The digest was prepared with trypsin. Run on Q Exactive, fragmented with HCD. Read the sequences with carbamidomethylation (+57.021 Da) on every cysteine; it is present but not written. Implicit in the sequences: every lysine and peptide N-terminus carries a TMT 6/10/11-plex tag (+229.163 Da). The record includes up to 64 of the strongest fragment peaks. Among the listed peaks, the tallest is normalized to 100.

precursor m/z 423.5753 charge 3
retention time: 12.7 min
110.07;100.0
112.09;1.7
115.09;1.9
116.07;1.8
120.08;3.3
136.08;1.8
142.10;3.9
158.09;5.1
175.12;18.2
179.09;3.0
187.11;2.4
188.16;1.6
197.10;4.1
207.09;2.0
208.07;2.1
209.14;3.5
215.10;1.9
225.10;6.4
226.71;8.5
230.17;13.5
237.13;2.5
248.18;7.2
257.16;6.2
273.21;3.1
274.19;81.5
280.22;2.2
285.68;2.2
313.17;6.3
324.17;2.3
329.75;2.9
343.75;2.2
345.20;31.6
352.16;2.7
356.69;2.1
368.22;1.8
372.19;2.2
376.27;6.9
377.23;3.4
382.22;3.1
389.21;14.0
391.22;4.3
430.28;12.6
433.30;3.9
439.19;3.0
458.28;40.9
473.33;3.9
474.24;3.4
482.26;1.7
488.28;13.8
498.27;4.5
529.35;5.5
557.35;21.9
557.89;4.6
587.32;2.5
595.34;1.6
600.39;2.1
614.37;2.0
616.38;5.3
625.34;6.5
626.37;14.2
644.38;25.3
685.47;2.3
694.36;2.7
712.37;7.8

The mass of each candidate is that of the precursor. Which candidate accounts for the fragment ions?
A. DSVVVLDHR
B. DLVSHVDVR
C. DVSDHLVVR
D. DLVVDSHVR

Candidate B. Per candidate, the matched b and y ions number 2 for A, 14 for B, 4 for C and 8 for D.

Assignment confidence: 99%
Explained peaks: 110.07 -> immonium H, 112.09 -> immonium R-NH3, 158.09 -> y1-NH3, 175.12 -> y1, 187.11 -> int. VS, 197.10 -> int. SH-CO, 207.09 -> int. SH-H2O, 209.14 -> int. HV-CO, 215.10 -> int. VD, 225.10 -> int. SH, 230.17 -> tag ion, 237.13 -> int. HV, 257.16 -> y2-NH3, 274.19 -> y2, 313.17 -> y5^2, 324.17 -> int. VSH, 345.20 -> b1, 352.16 -> int. HVD, 356.69 -> y6^2, 372.19 -> y3-NH3, 382.22 -> b5-H2O^2, 389.21 -> y3, 391.22 -> b5^2, 430.28 -> a2, 439.19 -> int. SHVD, 458.28 -> b2, 488.28 -> y4, 498.27 -> b7^2, 529.35 -> a3, 557.35 -> b3, 616.38 -> a4, 625.34 -> y5, 626.37 -> b4-H2O, 644.38 -> b4, 694.36 -> y6-H2O, 712.37 -> y6